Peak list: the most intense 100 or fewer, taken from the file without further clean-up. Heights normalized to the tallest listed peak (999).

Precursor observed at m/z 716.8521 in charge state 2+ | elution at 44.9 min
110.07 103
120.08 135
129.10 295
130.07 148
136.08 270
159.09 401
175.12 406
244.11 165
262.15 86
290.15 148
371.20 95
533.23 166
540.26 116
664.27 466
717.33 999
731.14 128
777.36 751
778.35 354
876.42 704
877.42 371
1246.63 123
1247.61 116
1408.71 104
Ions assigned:
mz,ion
175.12,y1
290.15,y2
533.23,y4
664.27,y5
777.36,y6
876.42,y7
1246.63,y10
244.11,b2
540.26,b4-NH3
371.20,int GAK[GG]
159.09,immonium W
Candidate: WGAK[GG]VIMNEDR (0.99)
PTMs: a diglycine remnant of ubiquitin on K4
Chemical formula: C61H97N19O19S
Calculated monoisotopic mass: 1431.6929 Da
Intensity explained: 53%
Bond coverage: 8 of 10
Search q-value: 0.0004
Source protein: Coagulation factor XIII A chain (F13a1, Q8BH61)
Measured neutral mass: 1431.690 Da

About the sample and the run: Species of origin: Mus musculus. The sample: material: macrophages; treatment: lipopolysaccharide; extract: K-ε-GG ubiquitin remnant peptide enrichment. The sample was digested using trypsin. Instrument = Q Exactive; fragmentation = HCD.